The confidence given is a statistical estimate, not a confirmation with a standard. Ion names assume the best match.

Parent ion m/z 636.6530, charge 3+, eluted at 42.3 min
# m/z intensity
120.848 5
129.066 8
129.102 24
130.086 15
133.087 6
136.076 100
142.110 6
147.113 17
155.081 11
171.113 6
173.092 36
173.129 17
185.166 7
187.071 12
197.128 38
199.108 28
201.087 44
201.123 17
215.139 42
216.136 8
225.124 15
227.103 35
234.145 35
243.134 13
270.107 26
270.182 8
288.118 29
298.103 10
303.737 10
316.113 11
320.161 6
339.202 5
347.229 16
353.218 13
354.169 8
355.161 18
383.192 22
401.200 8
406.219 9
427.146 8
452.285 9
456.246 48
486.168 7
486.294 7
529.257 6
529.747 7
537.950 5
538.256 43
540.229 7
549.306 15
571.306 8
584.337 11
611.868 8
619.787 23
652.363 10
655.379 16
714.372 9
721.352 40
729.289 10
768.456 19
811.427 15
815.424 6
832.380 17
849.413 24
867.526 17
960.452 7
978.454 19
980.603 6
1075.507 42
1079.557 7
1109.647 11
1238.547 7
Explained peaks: 136.076: Y immonium | 201.087: b2 | 538.256: y10++ | 215.139: y4-NH3++ | 1075.507: y10 | 721.352: y7 | 173.092: a2 | 227.103: int. PE | 234.145: y2 | 288.118: b3 | 199.108: int. PE-CO | 270.107: b3-H2O | 849.413: y8 | 129.102: y1-H2O | 619.787: y11++ | 383.192: b4-H2O | 978.454: y9 | 355.161: int. PEQ | 147.113: y1 | 173.129: int. SL-CO | 832.380: y8-NH3 | 201.123: int. SL | 347.229: y3 | 549.306: y5 | 130.086: y1-NH3 | 652.363: b7-H2O | 571.306: b6 | 401.200: b4 | 270.182: int. IGV | 216.136: y2-H2O | 960.452: y9-H2O | 529.747: y10-NH3++ | 320.161: int. GVY | 815.424: b8-H2O | 171.113: int. IG | 529.257: y10-H2O++
Matches:
1. AESLIGVYPEQGDCVISK | confident, 99%
Modified residues: none | Intensity explained: 67% | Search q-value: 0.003 | Protein's organism: Homo sapiens | Stretches of unproven order: A1-E2, I5-G6, G12-D13, C14-V15

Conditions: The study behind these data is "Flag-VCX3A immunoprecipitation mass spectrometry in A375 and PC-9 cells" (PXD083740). Species of origin: Homo sapiens. Experimental condition: material: nuclear extract; genotype: doxycycline-inducible 3xFlag-VCX3A; extract: anti-Flag immunoprecipitate. The protease used was trypsin. Data were collected with HCD fragmentation on Q Exactive HF.